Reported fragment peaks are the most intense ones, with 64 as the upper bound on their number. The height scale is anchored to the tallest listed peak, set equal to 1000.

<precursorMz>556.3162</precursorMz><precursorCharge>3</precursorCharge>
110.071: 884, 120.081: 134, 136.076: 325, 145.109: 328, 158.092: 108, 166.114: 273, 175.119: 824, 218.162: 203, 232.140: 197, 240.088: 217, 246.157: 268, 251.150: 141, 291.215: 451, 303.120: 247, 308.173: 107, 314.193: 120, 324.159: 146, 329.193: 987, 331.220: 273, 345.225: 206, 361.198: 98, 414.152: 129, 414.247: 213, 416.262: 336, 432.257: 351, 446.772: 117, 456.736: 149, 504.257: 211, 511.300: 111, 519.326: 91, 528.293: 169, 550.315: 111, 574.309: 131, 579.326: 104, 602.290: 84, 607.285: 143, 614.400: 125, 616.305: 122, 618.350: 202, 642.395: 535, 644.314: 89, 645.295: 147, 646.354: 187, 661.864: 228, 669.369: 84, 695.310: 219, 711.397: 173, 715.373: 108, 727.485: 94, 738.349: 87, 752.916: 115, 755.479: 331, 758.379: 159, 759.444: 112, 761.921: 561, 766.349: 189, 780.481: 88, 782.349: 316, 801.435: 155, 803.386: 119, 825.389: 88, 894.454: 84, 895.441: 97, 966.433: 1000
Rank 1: [iTRAQ4plex]-TVSPLLHLSEDRR
ID confidence: 0.99
Modifications: an iTRAQ 4-plex tag on the N-terminus
Formula: C69[13C]3H123N22[15N]O22
Calculated mass: 1665.9284 Da
Error: -1.0 ppm
Intensity explained: 47%
Bonds covered: 8 of 12
Protein match: B box and SPRY domain-containing protein (Bspry, Q80YW5)
Organism: Mus musculus
Neutral mass: 1665.927 Da
Fragment ions:
m/z 110.071: immonium H
m/z 175.119: y1
m/z 642.395: b5
m/z 432.257: b3
m/z 755.479: b6
m/z 145.109: intact tag
m/z 166.114: y2++
m/z 331.220: y2
m/z 246.157: b1
m/z 661.864: y11++
m/z 414.247: b3-H2O
m/z 345.225: b2
m/z 218.162: a1
m/z 618.350: y10++
m/z 711.397: y12++
m/z 758.379: y6-NH3
m/z 456.736: y7++
m/z 645.295: y5-NH3
m/z 251.150: internal-LH
m/z 614.400: a5
m/z 314.193: y2-NH3
m/z 446.772: b7++
m/z 511.300: b4-H2O
m/z 550.315: precursor-H2O+++
m/z 158.092: y1-NH3
m/z 895.441: y7-NH3
m/z 727.485: a6
m/z 644.314: y5-H2O
m/z 894.454: y7-H2O

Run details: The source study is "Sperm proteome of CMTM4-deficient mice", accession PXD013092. Source species: Mus musculus. Experimental condition: material: sperm; itraq mix: Cmtm4 knockout and wild type. The peptides result from digestion with trypsin. MS used: Q Exactive.